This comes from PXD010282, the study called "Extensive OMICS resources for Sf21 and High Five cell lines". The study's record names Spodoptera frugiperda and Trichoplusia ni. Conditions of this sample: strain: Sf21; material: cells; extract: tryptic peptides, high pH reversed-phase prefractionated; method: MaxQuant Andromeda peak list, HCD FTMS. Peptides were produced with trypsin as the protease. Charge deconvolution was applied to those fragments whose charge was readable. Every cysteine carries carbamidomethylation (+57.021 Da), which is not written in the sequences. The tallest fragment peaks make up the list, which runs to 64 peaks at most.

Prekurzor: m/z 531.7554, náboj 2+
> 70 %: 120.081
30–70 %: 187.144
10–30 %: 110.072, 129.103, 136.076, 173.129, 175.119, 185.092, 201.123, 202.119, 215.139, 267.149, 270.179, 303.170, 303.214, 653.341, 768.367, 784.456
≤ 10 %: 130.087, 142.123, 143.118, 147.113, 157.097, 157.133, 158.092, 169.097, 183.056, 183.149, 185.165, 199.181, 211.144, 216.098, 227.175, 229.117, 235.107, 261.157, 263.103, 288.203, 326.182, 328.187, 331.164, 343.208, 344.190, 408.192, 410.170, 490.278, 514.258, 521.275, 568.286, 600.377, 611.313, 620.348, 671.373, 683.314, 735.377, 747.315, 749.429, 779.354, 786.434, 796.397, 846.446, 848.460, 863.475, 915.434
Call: FFDYFPAR - 99%
Precursor mass error: -0.8 ppm
Matched intensity: 35%
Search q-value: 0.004
Explained peaks:
mz,ion
120.081,immonium F
136.076,immonium Y
158.092,y1-NH3
175.119,y1
267.149,a2
326.182,y3-NH3
343.208,y3
408.192,int(YFP)
410.170,b3
490.278,y4
653.341,y5
768.367,y6
915.434,y7